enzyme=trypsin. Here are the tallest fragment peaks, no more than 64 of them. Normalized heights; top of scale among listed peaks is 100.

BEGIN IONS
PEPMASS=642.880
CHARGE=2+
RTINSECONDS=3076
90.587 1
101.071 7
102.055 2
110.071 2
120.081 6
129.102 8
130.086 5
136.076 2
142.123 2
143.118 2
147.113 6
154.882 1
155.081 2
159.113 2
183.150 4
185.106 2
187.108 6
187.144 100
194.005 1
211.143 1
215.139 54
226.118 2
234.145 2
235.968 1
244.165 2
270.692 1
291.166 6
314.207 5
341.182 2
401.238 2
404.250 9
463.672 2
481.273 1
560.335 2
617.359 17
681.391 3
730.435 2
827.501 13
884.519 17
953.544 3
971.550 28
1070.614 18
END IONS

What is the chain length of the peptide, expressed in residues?
A total of 14 residues.

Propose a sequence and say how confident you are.
TIVSGPIGGVIGSK
Estimated probability: 0.99

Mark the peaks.
mz,ion
187.14,a2
215.14,b2
971.55,y11
1070.61,y12
617.36,y7
884.52,y10
827.50,y9
404.25,y4
129.10,y1-H2O
147.11,y1
291.17,y3
187.11,int. VS
314.21,b3
130.09,y1-NH3
183.15,int. PI-CO
953.54,y11-H2O
155.08,int. GP
560.34,y6
341.18,int. VSGP
159.11,int. VS-CO
401.24,b4
730.44,y8
234.15,y2
211.14,int. PI

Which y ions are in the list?
y1, y2, y3, y4, y6, y7, y8, y9, y10, y11 and y12.

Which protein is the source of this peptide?
Acetone carboxylase subunit beta (BB406_06760, A0AAE5P038, Helicobacter pylori), residues 276 to 289 (not unique: other genes encoding it, 32).

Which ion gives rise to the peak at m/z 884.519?
m/z 884.519 is identified as y10, representing the last 10 residues (GPIGGVIGSK), charge 1+.